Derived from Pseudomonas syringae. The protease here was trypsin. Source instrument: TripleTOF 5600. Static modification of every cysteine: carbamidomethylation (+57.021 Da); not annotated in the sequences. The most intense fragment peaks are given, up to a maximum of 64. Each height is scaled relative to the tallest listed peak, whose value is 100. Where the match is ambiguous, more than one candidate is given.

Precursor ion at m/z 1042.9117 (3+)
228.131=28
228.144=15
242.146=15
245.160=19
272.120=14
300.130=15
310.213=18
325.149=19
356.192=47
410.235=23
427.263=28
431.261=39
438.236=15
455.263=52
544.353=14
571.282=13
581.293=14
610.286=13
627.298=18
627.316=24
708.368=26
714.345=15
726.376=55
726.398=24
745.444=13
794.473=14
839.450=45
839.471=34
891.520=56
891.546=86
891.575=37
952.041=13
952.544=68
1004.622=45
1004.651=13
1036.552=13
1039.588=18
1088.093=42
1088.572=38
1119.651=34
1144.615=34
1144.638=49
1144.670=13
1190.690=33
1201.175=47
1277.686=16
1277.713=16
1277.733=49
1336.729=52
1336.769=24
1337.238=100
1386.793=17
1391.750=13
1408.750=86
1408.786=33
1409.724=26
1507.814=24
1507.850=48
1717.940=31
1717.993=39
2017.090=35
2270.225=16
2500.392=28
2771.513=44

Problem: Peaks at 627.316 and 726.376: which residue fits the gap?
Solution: For a gap of 99.060, the match is valine (V), with residue mass 99.068.

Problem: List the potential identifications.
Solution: GGLQVGDVILSANGQPIVMSADLPHLIGNLK (confidence 0.99)

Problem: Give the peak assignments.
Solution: 431.26: y4, 544.35: y5, 794.47: y7, 891.55: y8, 1004.62: y9, 1119.65: y10, 1190.69: y11, 1277.71: y12, 1408.75: y13, 1507.81: y14, 1717.99: y16, 952.04: y18++, 2017.09: y19, 1088.09: y21++, 1144.62: y22++, 1201.18: y23++, 2500.39: y24, 1336.73: y26++, 2771.51: y27, 228.13: b3, 356.19: b4, 455.26: b5, 627.32: b7, 726.38: b8, 839.47: b9, 952.54: b10, 1039.59: b11, 1409.72: b15, 2270.23: y22-H2O, 438.24: b5-NH3, 610.29: b7-NH3, 708.37: b8-H2O, 1391.75: b15-H2O, 300.13: int NGQ, 310.21: int PIV, 1337.24: y26++ isotope

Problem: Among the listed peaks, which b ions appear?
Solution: b3, b4, b5, b7, b8, b9, b10, b11 and b15.